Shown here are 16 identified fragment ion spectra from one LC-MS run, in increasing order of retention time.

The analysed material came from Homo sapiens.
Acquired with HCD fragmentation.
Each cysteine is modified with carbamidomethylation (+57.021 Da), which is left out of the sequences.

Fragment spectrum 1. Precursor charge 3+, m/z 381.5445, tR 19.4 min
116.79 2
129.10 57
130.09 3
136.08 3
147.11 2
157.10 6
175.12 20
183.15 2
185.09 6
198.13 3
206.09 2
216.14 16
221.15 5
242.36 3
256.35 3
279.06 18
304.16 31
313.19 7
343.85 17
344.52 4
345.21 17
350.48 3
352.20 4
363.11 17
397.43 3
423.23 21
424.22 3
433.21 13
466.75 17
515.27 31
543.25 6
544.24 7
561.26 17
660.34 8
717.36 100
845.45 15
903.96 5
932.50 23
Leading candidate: LPSKGVQEER
Estimated probability: 0.99
Modified residues: none
Share of listed intensity explained: 77%
Order not fixed by the main ion series: none
Fragment matches:
175.12 y1
304.16 y2
433.21 y3
561.26 y4
660.34 y5
717.36 y6
845.45 y7
423.23 y7²⁺
466.75 y8²⁺
515.27 y9²⁺
343.85 y9³⁺
543.25 y4-H2O
544.24 y4-NH3
183.15 a2
129.10 int GV-CO
157.10 int GV
185.09 int PS
198.13 int SK-H2O
216.14 int SK
313.19 int PSK

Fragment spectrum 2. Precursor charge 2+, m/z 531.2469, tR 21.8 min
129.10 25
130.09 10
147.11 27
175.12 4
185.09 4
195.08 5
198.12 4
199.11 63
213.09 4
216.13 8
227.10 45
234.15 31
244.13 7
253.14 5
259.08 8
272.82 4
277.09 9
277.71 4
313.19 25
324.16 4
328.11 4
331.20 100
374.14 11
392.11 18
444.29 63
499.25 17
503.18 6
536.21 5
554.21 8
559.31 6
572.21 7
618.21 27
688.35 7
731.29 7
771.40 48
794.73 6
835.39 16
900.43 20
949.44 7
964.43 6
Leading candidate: PEM(ox)EDLPSK
Estimated probability: 0.99
Modified residues: oxidation on M3
Share of listed intensity explained: 87%
Order not fixed by the main ion series: none
Fragment matches:
147.11 y1
234.15 y2
331.20 y3
444.29 y4
559.31 y5
688.35 y6
835.39 y7
964.43 y8
227.10 b2
374.14 b3
503.18 b4
618.21 b5
731.29 b6
129.10 y1-H2O
130.09 y1-NH3
216.13 y2-H2O
313.19 y3-H2O
771.40 y7-CH4SO
554.21 b5-CH4SO
199.11 a2
499.25 prec-CH4SO²⁺
185.09 int PS
259.08 int EM(ox)-H2O
277.09 int EM(ox)
392.11 int M(ox)ED

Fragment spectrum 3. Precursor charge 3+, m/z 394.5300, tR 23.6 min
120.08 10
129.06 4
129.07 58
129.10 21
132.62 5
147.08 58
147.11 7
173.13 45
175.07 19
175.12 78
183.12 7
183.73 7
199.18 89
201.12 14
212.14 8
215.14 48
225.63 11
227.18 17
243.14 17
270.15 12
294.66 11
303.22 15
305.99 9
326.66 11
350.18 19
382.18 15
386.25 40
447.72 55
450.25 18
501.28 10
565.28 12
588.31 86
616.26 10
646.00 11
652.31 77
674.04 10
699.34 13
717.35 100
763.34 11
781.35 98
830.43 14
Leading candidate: SSLLESDM(ox)KR
Estimated probability: 0.90
Modified residues: oxidation on M8
Share of listed intensity explained: 82%
Order not fixed by the main ion series: none
Fragment matches:
175.12 y1
303.22 y2
450.25 y3
225.63 y3²⁺
565.28 y4
652.31 y5
326.66 y5²⁺
781.35 y6
447.72 y7²⁺
175.07 b2
386.25 y3-CH4SO
501.28 y4-CH4SO
588.31 y5-CH4SO
294.66 y5-CH4SO²⁺
717.35 y6-CH4SO
763.34 y6-H2O
382.18 y6-H2O²⁺
270.15 b3-H2O
147.08 a2
173.13 int SL-CO
183.12 int SL-H2O
199.18 int LL-CO
201.12 int SL
215.14 int LE-CO
227.18 int LL
243.14 int LE

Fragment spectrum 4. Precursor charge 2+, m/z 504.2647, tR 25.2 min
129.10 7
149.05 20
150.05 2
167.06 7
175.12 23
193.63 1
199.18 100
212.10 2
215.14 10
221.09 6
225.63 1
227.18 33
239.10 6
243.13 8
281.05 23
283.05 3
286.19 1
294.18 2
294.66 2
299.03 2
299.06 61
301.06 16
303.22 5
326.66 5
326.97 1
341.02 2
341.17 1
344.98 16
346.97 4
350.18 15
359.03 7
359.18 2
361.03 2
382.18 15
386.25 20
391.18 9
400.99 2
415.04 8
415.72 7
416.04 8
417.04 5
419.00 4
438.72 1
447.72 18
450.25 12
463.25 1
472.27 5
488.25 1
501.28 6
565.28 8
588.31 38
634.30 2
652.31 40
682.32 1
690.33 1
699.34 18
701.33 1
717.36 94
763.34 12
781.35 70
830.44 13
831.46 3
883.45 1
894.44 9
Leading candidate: LLESDM(ox)KR
Estimated probability: 0.99
Modified residues: oxidation on M6
Share of listed intensity explained: 68%
Order not fixed by the main ion series: none
Fragment matches:
175.12 y1
303.22 y2
450.25 y3
565.28 y4
652.31 y5
326.66 y5²⁺
781.35 y6
391.18 y6²⁺
894.44 y7
447.72 y7²⁺
227.18 b2
286.19 y2-NH3
386.25 y3-CH4SO
501.28 y4-CH4SO
588.31 y5-CH4SO
634.30 y5-H2O
294.66 y5-CH4SO²⁺
717.36 y6-CH4SO
763.34 y6-H2O
382.18 y6-H2O²⁺
830.44 y7-CH4SO
415.72 y7-CH4SO²⁺
438.72 y7-H2O²⁺
199.18 a2
472.27 prec-CH4SO²⁺
215.14 int LE-CO
243.13 int LE

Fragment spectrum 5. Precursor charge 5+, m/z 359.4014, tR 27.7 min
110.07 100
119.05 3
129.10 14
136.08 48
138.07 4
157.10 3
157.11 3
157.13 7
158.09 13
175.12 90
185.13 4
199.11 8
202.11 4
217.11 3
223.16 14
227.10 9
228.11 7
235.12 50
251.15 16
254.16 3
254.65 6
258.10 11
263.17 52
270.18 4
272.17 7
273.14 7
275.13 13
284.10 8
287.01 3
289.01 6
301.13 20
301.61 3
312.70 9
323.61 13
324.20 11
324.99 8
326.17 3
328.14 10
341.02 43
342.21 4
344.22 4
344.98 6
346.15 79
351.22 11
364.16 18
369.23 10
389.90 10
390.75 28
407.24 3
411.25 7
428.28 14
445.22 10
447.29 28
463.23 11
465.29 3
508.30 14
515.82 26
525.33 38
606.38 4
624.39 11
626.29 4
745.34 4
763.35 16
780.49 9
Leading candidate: HPEVYHHLGVVPPRGV
Estimated probability: 0.90
Modified residues: none
Share of listed intensity explained: 65%
Order not fixed by the main ion series: H1-P2, G9-V10, P13-V16
Fragment matches:
428.28 y4
525.33 y5
263.17 y5²⁺
624.39 y6
312.70 y6²⁺
780.49 y8
390.75 y8²⁺
447.29 y9²⁺
515.82 y10²⁺
344.22 y10³⁺
389.90 y11³⁺
235.12 b2
364.16 b3
463.23 b4
626.29 b5
763.35 b6
157.10 y2-H2O
508.30 y5-NH3
254.65 y5-NH3²⁺
217.11 b2-H2O
346.15 b3-H2O
445.22 b4-H2O
745.34 b6-H2O
199.11 int PE-CO
223.16 int HL-CO
227.10 int PE
251.15 int HL
254.16 int PR
270.18 int LGV
326.17 int PEV
407.24 int HLGV
110.07 Imm-H
136.08 Imm-Y

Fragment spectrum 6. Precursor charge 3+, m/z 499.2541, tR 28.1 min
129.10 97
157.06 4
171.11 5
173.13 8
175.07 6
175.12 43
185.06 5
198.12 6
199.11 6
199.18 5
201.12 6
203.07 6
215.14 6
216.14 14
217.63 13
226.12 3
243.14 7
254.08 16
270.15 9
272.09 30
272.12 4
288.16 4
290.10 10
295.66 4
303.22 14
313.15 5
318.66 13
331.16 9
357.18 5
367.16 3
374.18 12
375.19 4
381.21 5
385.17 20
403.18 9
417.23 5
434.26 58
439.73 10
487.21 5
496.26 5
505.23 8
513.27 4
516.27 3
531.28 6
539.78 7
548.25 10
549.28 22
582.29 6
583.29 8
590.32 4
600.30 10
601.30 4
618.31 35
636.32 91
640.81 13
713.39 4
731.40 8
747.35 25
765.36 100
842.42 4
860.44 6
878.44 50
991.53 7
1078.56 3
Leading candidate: SKDSSLLESDMKR
Estimated probability: 0.99
Modified residues: none
Share of listed intensity explained: 76%
Order not fixed by the main ion series: S1-K2
Fragment matches:
175.12 y1
303.22 y2
434.26 y3
217.63 y3²⁺
549.28 y4
636.32 y5
318.66 y5²⁺
765.36 y6
878.44 y7
439.73 y7²⁺
991.53 y8
1078.56 y9
539.78 y9²⁺
640.81 y11²⁺
216.14 b2
331.16 b3
505.23 b5
618.31 b6
731.40 b7
860.44 b8
417.23 y3-NH3
747.35 y6-H2O
374.18 y6-H2O²⁺
198.12 b2-H2O
199.11 b2-NH3
313.15 b3-H2O
487.21 b5-H2O
600.30 b6-H2O
842.42 b8-H2O
590.32 a6
157.06 int SS-H2O
173.13 int SL-CO
175.07 int SS
185.06 int DS-H2O
201.12 int SL
203.07 int DS
215.14 int LE-CO
243.14 int LE
270.15 int SSL-H2O
272.09 int DSS-H2O
288.16 int SSL
290.10 int DSS
403.18 int DSSL

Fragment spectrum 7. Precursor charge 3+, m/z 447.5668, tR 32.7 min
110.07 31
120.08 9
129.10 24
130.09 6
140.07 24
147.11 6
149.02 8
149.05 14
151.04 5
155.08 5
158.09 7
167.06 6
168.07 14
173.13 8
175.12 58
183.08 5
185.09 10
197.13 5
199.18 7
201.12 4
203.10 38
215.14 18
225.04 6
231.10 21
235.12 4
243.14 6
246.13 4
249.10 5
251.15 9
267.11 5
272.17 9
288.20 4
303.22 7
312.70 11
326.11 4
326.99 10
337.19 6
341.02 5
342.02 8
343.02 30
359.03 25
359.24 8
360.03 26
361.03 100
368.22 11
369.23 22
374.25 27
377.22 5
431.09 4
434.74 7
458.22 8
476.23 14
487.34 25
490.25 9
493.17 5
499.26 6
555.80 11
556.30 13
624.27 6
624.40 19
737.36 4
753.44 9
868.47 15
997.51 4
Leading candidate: TELEDEHLAKR
Estimated probability: 0.99
Modified residues: none
Share of listed intensity explained: 39%
Order not fixed by the main ion series: T1-E2
Fragment matches:
175.12 y1
303.22 y2
374.25 y3
487.34 y4
624.40 y5
312.70 y5²⁺
753.44 y6
377.22 y6²⁺
868.47 y7
434.74 y7²⁺
997.51 y8
499.26 y8²⁺
555.80 y9²⁺
231.10 b2
158.09 y1-NH3
368.22 y6-H2O²⁺
490.25 y8-H2O²⁺
203.10 a2
110.07 Imm-H
556.30 y9²⁺ 13C

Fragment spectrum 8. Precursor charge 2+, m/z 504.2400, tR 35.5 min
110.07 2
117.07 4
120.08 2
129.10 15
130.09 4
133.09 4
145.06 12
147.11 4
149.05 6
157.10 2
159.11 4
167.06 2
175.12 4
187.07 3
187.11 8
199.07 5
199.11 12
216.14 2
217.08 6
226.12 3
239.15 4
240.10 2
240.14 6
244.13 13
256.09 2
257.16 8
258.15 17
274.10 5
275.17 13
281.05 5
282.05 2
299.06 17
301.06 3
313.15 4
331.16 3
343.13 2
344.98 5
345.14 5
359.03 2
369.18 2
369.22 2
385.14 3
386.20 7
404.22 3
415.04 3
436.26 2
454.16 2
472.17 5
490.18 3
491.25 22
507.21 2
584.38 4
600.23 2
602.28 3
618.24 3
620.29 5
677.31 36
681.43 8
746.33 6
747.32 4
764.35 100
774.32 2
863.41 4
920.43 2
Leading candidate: SGVSGESEQK
Estimated probability: 0.99
Modified residues: none
Share of listed intensity explained: 74%
Order not fixed by the main ion series: none
Fragment matches:
147.11 y1
275.17 y2
404.22 y3
491.25 y4
620.29 y5
677.31 y6
764.35 y7
863.41 y8
920.43 y9
145.06 b2
244.13 b3
331.16 b4
129.10 y1-H2O
130.09 y1-NH3
257.16 y2-H2O
258.15 y2-NH3
386.20 y3-H2O
602.28 y5-H2O
746.33 y7-H2O
747.32 y7-NH3
226.12 b3-H2O
313.15 b4-H2O
117.07 a2
216.14 a3
157.10 int GV
159.11 int VS-CO
187.07 int GE
187.11 int VS
199.07 int ES-H2O
217.08 int ES
256.09 int SGE-H2O
274.10 int SGE
345.14 int SEQ

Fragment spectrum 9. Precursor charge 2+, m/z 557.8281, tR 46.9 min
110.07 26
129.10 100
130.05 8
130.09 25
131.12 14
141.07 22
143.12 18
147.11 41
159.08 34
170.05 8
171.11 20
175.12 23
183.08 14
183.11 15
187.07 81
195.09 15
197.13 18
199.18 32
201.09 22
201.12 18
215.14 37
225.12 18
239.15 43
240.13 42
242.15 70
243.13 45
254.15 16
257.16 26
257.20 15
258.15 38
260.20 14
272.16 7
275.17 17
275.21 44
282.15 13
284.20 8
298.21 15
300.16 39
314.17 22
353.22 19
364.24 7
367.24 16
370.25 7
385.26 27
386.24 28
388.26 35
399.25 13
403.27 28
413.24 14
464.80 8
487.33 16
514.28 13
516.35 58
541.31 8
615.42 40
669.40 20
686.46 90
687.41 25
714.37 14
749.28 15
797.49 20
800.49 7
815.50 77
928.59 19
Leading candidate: GEIEAVLQKK
Estimated probability: 0.99
Modified residues: none
Share of listed intensity explained: 50%
Order not fixed by the main ion series: G1-E2
Fragment matches:
147.11 y1
275.21 y2
403.27 y3
516.35 y4
615.42 y5
686.46 y6
815.50 y7
928.59 y8
464.80 y8²⁺
187.07 b2
300.16 b3
129.10 y1-H2O
130.09 y1-NH3
257.20 y2-H2O
385.26 y3-H2O
386.24 y3-NH3
797.49 y7-H2O
399.25 y7-H2O²⁺
282.15 b3-H2O
159.08 a2
272.16 a3
284.20 int AVL
314.17 int IEA
370.25 int LQK
413.24 int IEAV

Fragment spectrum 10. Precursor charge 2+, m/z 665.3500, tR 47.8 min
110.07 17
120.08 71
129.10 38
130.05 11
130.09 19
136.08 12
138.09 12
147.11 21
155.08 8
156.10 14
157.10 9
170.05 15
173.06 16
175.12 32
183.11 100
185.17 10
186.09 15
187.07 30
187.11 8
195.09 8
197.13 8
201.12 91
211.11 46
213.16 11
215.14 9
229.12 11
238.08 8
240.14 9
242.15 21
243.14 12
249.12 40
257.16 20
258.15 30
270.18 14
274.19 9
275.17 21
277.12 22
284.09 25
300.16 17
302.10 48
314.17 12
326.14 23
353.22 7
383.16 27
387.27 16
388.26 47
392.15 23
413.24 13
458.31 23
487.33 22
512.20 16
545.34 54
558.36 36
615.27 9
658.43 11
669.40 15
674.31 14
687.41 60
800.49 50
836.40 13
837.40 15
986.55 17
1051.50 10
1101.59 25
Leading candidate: EVDGEIEAVLQK
Estimated probability: 0.99
Modified residues: none
Share of listed intensity explained: 50%
Order not fixed by the main ion series: E1-V2, G4-E5
Fragment matches:
147.11 y1
275.17 y2
388.26 y3
487.33 y4
558.36 y5
687.41 y6
800.49 y7
986.55 y9
1101.59 y10
229.12 b2
129.10 y1-H2O
130.09 y1-NH3
257.16 y2-H2O
258.15 y2-NH3
669.40 y6-H2O
211.11 b2-H2O
326.14 b3-H2O
383.16 b4-H2O
512.20 b5-H2O
201.12 a2
284.09 int DGE-H2O
300.16 int GEI
302.10 int DGE
314.17 int IEA
413.24 int IEAV

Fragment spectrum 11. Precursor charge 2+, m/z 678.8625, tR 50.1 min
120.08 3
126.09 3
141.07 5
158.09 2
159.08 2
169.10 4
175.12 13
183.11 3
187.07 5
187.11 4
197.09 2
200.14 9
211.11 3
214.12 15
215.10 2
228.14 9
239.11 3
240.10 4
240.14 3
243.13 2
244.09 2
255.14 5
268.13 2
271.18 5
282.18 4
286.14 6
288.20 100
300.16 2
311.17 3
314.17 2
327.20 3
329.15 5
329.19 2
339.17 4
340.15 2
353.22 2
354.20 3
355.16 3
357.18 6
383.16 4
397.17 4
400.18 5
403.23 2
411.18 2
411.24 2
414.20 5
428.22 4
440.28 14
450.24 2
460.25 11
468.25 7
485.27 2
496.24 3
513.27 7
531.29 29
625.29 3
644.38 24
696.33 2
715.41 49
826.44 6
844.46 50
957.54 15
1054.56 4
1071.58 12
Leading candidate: ADVNLEAIAGDLR
Estimated probability: 0.99
Modified residues: none
Share of listed intensity explained: 81%
Order not fixed by the main ion series: A1-D2
Fragment matches:
175.12 y1
288.20 y2
403.23 y3
460.25 y4
531.29 y5
644.38 y6
715.41 y7
844.46 y8
957.54 y9
1071.58 y10
187.07 b2
286.14 b3
400.18 b4
513.27 b5
158.09 y1-NH3
271.18 y2-NH3
1054.56 y10-NH3
268.13 b3-H2O
383.16 b4-NH3
496.24 b5-NH3
625.29 b6-NH3
696.33 b7-NH3
159.08 a2
485.27 a5
187.11 int DV-CO
200.14 int NL-CO
214.12 int VN
215.10 int DV
228.14 int NL
243.13 int LE
244.09 int AGD
314.17 int LEA
327.20 int VNL
329.15 int DVN
339.17 int NLE-H2O
357.18 int NLE
428.22 int NLEA

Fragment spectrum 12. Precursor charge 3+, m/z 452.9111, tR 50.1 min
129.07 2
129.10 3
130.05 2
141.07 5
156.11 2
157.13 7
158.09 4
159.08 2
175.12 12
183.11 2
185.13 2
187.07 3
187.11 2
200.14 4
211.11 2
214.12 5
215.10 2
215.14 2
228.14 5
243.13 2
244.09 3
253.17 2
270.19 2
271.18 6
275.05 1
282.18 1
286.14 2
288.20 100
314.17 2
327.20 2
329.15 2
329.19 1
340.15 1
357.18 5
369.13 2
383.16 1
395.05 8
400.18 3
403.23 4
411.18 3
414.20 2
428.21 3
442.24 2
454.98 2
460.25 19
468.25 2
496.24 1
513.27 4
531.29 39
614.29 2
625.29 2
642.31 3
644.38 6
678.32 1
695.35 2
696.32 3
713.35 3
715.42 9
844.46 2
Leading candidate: ADVNLEAIAGDLR
Estimated probability: 0.99
Modified residues: none
Share of listed intensity explained: 85%
Order not fixed by the main ion series: A1-D2
Fragment matches:
175.12 y1
288.20 y2
403.23 y3
460.25 y4
531.29 y5
644.38 y6
715.42 y7
844.46 y8
187.07 b2
286.14 b3
400.18 b4
513.27 b5
642.31 b6
713.35 b7
158.09 y1-NH3
270.19 y2-H2O
271.18 y2-NH3
383.16 b4-NH3
496.24 b5-NH3
695.35 b7-H2O
696.32 b7-NH3
159.08 a2
129.07 int AG
157.13 int AI-CO
185.13 int AI
187.11 int DV-CO
200.14 int NL-CO
214.12 int VN
215.10 int DV
215.14 int LE-CO
228.14 int NL
243.13 int LE
244.09 int AGD
314.17 int LEA
327.20 int VNL
329.15 int DVN
357.18 int NLE
428.21 int NLEA

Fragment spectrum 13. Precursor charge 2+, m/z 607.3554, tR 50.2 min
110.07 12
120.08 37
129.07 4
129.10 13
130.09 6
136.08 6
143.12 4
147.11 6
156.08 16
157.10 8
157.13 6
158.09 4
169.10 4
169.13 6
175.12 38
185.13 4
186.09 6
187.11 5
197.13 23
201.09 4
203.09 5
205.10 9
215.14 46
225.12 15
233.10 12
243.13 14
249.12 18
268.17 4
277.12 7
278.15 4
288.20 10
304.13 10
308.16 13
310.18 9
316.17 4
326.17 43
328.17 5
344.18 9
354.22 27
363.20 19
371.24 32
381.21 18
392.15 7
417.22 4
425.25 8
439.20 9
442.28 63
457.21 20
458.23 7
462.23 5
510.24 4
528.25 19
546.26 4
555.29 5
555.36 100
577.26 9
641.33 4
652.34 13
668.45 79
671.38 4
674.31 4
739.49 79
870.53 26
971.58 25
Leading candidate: ELTMAILAPVR
Estimated probability: 0.99
Modified residues: none
Share of listed intensity explained: 71%
Order not fixed by the main ion series: E1-L2, P9-V10
Fragment matches:
175.12 y1
371.24 y3
442.28 y4
555.36 y5
668.45 y6
739.49 y7
870.53 y8
971.58 y9
243.13 b2
344.18 b3
546.26 b5
158.09 y1-NH3
354.22 y3-NH3
425.25 y4-NH3
225.12 b2-H2O
326.17 b3-H2O
457.21 b4-H2O
528.25 b5-H2O
641.33 b6-H2O
215.14 a2
157.13 int AI-CO
169.10 int AP
169.13 int PV-CO
185.13 int AI
197.13 int PV
203.09 int MA
205.10 int TM-CO
233.10 int TM
268.17 int APV
304.13 int TMA
316.17 int MAI
417.22 int LTMA

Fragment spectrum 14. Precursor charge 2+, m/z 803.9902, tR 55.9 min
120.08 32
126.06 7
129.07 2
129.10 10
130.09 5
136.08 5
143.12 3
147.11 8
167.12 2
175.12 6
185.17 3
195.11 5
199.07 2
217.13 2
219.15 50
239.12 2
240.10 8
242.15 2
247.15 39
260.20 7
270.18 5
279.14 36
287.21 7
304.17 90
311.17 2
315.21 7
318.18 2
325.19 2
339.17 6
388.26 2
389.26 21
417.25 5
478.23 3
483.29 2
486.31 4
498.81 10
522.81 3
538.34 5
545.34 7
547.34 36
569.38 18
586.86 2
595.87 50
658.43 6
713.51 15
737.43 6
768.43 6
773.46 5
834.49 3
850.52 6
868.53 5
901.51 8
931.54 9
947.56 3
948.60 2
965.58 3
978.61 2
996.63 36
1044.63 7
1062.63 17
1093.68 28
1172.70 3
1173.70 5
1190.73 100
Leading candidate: FVGLPPPADRLAILK
Estimated probability: 0.99
Modified residues: none
Share of listed intensity explained: 72%
Order not fixed by the main ion series: F1-V2, P7-D9, R10-I13
Fragment matches:
147.11 y1
260.20 y2
713.51 y6
996.63 y9
498.81 y9²⁺
1093.68 y10
547.34 y10²⁺
1190.73 y11
595.87 y11²⁺
247.15 b2
304.17 b3
417.25 b4
129.10 y1-H2O
130.09 y1-NH3
978.61 y9-H2O
538.34 y10-H2O²⁺
1173.70 y11-NH3
586.86 y11-H2O²⁺
219.15 a2
389.26 a4
167.12 int PP-CO
195.11 int PP
270.18 int VGL
478.23 int PPPAD
120.08 Imm-F

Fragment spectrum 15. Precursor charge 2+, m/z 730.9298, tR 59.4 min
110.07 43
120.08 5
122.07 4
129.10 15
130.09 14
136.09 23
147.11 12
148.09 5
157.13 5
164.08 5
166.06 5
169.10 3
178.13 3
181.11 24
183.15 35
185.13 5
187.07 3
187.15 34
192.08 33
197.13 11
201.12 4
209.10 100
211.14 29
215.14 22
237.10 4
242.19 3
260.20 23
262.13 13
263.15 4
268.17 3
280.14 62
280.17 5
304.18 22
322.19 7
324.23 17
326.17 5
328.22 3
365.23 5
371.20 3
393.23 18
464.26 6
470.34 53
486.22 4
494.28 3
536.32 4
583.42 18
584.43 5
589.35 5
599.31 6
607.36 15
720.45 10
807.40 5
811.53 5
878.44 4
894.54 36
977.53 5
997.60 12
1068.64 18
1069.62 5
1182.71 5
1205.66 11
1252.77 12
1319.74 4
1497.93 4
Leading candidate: AHAIAGELDLPILK
Estimated probability: 0.99
Modified residues: none
Share of listed intensity explained: 63%
Order not fixed by the main ion series: A1-H2, G6-E7, L8-D9, P11-I12
Fragment matches:
147.11 y1
260.20 y2
470.34 y4
583.42 y5
811.53 y7
997.60 y9
1068.64 y10
1252.77 y12
209.10 b2
280.14 b3
393.23 b4
464.26 b5
878.44 b9
129.10 y1-H2O
130.09 y1-NH3
262.13 b3-H2O
181.11 a2
365.23 a4
157.13 int AI-CO
183.15 int LP-CO
185.13 int AI
187.07 int GE
211.14 int LP
322.19 int HAI
324.23 int LPI
326.17 int DLP
371.20 int IAGE
110.07 Imm-H

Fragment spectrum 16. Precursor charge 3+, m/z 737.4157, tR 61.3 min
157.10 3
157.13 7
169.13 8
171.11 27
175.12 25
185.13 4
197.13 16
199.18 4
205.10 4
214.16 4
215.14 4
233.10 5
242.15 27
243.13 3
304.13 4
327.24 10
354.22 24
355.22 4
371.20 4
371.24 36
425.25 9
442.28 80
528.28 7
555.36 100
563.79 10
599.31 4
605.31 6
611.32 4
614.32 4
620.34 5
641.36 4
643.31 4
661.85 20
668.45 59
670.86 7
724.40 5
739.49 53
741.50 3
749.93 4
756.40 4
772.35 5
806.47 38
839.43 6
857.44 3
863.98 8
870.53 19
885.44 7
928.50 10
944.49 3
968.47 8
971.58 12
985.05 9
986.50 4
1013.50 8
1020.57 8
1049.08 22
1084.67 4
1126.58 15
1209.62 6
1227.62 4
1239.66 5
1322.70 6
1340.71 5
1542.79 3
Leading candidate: IGALEDIREELTMAILAPVR
Estimated probability: 0.99
Modified residues: none
Share of listed intensity explained: 87%
Order not fixed by the main ion series: R8-E10, P18-V19
Fragment matches:
175.12 y1
371.24 y3
442.28 y4
555.36 y5
668.45 y6
739.49 y7
870.53 y8
971.58 y9
1084.67 y10
749.93 y13²⁺
806.47 y14²⁺
863.98 y15²⁺
928.50 y16²⁺
985.05 y17²⁺
1020.57 y18²⁺
1049.08 y19²⁺
171.11 b2
242.15 b3
599.31 b6
1126.58 b10
563.79 b10²⁺
1239.66 b11
620.34 b11²⁺
1340.71 b12
670.86 b12²⁺
1542.79 b14
354.22 y3-NH3
425.25 y4-NH3
1322.70 b12-H2O
661.85 b12-H2O²⁺
214.16 a3
157.13 int AL-CO
169.13 int PV-CO
185.13 int AL
197.13 int PV
205.10 int TM-CO
215.14 int LT
233.10 int TM
243.13 int LE
304.13 int TMA
371.20 int GALE
528.28 int IREE